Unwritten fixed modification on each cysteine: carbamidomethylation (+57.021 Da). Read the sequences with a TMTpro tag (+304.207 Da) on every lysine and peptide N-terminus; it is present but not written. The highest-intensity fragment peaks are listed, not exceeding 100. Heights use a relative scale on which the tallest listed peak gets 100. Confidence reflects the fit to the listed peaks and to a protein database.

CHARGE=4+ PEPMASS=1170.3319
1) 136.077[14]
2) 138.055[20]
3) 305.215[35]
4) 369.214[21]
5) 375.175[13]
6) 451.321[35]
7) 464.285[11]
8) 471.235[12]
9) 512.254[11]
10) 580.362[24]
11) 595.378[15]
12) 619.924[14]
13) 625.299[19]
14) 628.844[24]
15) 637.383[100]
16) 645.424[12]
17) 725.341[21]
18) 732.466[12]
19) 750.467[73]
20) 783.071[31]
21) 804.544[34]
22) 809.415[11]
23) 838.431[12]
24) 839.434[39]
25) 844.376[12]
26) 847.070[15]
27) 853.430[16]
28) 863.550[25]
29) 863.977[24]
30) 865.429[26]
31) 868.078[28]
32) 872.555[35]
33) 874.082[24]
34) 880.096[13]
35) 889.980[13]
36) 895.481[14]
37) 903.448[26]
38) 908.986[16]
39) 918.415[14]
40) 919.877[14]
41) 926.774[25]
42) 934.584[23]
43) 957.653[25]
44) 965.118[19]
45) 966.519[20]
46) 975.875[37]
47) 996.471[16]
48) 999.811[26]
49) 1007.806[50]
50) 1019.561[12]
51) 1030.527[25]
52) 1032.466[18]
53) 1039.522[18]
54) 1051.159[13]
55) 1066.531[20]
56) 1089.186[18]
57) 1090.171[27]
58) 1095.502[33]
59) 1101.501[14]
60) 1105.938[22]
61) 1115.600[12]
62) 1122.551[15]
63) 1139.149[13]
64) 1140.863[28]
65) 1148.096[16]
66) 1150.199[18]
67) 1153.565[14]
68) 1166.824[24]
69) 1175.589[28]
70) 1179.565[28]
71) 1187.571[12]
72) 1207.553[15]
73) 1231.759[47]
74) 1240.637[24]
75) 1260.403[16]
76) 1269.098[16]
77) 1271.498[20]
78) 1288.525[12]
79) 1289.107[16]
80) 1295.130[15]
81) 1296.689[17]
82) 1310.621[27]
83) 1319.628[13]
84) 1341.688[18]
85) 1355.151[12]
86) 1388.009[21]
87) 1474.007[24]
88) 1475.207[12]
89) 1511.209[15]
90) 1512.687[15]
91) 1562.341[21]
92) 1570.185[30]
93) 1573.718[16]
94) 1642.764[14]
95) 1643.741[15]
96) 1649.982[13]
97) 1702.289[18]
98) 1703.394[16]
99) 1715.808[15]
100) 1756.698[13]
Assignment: LGGLVQPHDGQCHLNEANEYTASNQMDYPSLALLGEK
Certainty: strong
PTMs: only the fixed ones; Molecular formula: C190[13C]14H319N51[15N]4O66S2; Share of listed intensity explained: 32%; Bonds covered: 16 of 36; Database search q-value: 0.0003; Species: Homo sapiens; Neutral mass: 4677.298 Da; Order not shown by the fragments: L1-L4, V5-Q6, P7-L14, N15-E16, A17-E19, S23-D27, P29-L31
Fragment assignments:
y1+	451.321
y2+	580.362
y3+	637.383
y4+	750.467
y5+	863.550
y6+	934.584
y9+	1231.759
b4+	645.424
b6+	872.555
b14++	908.986
b16++	1030.527
b19++	1187.571
b20++	1269.098
b21++	1319.628
b21+++	880.096
b22++	1355.151
b27++	1642.764
b27+++	1095.502
y4-H2O+	732.466
b21-H2O++	1310.621
b25-NH3++	1511.209
int PSLA	369.214
int PSLALL	595.378
Imm-Y	136.077
whole tag	305.215

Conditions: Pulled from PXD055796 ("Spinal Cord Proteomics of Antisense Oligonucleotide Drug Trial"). This one is from Homo sapiens. Sample details: run type: fraction series; material: spinal cord tissue; extract: high-pH reversed-phase peptide fraction; fraction: 87. The protease used was trypsin. Recorded with HCD fragmentation (instrument: Orbitrap Astral).